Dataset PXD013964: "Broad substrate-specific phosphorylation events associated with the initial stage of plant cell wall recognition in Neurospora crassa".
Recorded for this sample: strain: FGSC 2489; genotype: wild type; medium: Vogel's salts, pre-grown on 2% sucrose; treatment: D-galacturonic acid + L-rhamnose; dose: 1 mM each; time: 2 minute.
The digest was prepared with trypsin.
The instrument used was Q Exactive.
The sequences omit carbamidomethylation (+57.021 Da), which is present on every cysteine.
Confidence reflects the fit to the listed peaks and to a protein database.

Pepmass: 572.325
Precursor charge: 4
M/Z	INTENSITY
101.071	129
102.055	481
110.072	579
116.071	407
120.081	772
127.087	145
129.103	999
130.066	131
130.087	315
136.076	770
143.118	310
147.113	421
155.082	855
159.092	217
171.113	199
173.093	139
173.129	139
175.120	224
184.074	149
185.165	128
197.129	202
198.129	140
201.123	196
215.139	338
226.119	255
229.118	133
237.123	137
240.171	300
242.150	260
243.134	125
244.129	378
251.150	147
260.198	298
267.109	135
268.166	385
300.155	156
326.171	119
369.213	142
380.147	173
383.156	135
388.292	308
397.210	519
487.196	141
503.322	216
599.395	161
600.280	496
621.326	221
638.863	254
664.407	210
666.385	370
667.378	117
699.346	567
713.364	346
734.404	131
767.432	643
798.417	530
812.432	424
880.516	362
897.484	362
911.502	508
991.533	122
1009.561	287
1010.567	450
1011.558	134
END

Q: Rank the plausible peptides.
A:
- IGYEHLVVVPGIEITYDKIK [99%]

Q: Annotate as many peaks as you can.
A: 129.10 is y1-H2O | 136.08 is Imm-Y | 767.43 is y6 | 110.07 is Imm-H | 397.21 is int. PGIE | 911.50 is b8 | 600.28 is b5 | 102.06 is Imm-E | 1010.57 is b9 | 812.43 is b7 | 147.11 is y1 | 268.17 is int. PGI | 666.39 is y5 | 880.52 is y7 | 713.36 is b6 | 130.09 is y1-NH3 | 143.12 is a2 | 388.29 is y3 | 260.20 is y2 | 1009.56 is y8 | 638.86 is y11++ | 503.32 is y4 | 171.11 is b2 | 380.15 is int. TYD | 300.16 is int. GIE | 487.20 is int. GYEH

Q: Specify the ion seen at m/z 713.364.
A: The ion b6 accounts for m/z 713.364: the first 6 residues (IGYEHL), charge 1+.